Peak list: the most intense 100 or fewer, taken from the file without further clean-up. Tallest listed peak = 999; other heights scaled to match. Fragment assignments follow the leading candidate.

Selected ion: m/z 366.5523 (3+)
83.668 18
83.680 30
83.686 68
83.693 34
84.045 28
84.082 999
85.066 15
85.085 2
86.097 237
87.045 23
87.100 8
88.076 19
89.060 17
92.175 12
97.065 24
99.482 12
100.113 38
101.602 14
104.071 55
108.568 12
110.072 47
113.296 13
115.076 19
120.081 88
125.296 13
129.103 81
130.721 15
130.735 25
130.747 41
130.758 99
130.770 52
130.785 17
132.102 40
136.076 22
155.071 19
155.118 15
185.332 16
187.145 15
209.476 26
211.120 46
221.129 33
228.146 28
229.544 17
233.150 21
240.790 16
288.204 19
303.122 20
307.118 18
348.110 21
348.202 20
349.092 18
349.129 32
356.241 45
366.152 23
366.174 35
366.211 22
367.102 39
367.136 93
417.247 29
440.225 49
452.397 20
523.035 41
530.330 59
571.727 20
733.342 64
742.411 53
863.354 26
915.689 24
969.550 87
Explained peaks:
- y1 +I, 132.102
- y2 +R, 288.204
- y3 +E, 417.247
- y4 +L, 530.330
- y6 +PD, 742.411
- y8 +AR, 969.550
- b3 +KAR, 356.241
- imm. E-H2O, 84.045
- imm. K-NH3, 84.082
- imm. L/I, 86.097
- imm. K-NH3 iso1, 85.085
- imm. L/I iso1, 87.100
Proposed sequence: KARPDLERI
Conf.: 99%
Modifications: none
Formula: C47H84N16O14
Calculated mass: 1096.6353 Da
Cleavages seen: 6 of 8
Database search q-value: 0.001
Organism: Homo sapiens
Measured neutral mass: 1096.635 Da
Residues whose order the peaks leave open: A2-R3, P4-D5

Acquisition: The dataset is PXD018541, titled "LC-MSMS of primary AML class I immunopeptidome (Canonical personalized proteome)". Origin (species): Homo sapiens. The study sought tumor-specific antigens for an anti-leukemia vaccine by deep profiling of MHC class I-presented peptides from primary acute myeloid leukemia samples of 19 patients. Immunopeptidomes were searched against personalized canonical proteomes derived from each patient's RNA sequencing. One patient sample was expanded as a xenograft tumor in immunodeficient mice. The spectra come from peptides that were not subjected to protease digestion. Analysis was carried out on Q Exactive HF.